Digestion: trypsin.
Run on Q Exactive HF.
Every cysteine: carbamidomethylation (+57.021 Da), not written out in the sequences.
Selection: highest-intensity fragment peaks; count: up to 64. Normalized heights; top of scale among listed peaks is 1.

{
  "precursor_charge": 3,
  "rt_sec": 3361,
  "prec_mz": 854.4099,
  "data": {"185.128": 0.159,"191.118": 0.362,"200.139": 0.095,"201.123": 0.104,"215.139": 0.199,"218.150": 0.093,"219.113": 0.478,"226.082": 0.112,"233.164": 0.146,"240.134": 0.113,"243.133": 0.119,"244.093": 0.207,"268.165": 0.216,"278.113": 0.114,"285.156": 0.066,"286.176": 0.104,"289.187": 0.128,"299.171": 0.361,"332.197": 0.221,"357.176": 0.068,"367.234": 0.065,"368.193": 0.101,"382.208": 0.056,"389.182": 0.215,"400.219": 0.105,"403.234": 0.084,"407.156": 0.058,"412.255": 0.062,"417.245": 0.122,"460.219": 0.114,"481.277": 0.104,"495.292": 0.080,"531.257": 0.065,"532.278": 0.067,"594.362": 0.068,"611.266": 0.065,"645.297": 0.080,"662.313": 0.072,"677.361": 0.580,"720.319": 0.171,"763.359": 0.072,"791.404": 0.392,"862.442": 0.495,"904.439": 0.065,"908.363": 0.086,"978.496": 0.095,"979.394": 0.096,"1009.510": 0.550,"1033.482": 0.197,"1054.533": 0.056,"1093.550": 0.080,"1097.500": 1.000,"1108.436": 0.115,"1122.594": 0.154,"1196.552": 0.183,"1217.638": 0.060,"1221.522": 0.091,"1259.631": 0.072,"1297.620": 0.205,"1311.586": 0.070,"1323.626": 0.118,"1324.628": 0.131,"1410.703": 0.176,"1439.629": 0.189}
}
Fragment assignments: 218.15 [y2 +AK], 289.19 [y3 +A], 417.25 [y4 +Q], 677.36 [y6 +PY], 791.40 [y7 +N], 862.44 [y8 +A], 1009.51 [y9 +F], 1122.59 [y10 +L], 219.11 [b2 +AF], 332.20 [b3 +I], 403.23 [b4 +A], 532.28 [b5 +E], 904.44 [b8 +KED], 1033.48 [b9 +E], 1196.55 [b10 +Y], 1439.63 [b12 +NE], 720.32 [b12++], 200.14 [y2-H2O], 201.12 [y2-NH3], 400.22 [y4-NH3], 191.12 [a2], 185.13 [IA internal], 215.14 [EL-CO internal], 226.08 [NE-H2O internal], 243.13 [EL internal], 244.09 [NE internal], 278.11 [YN internal], 357.18 [NEL internal], 389.18 [PYQ internal], 407.16 [EYN internal], 460.22 [PYQA internal], 531.26 [PYQAA internal]
First choice: AFIAEKEDEYNELFANPYQAAK (prob. 99%)
Formula: C117H169N27O38
Monoisotopic mass: 2560.2122 Da
Precursor mass error: -1.7 ppm
Bond coverage: 15 of 21
Neutral mass: 2560.208 Da
Residues whose order the peaks leave open: A1-F2, K6-D8, N11-E12, P17-Y18, A21-K22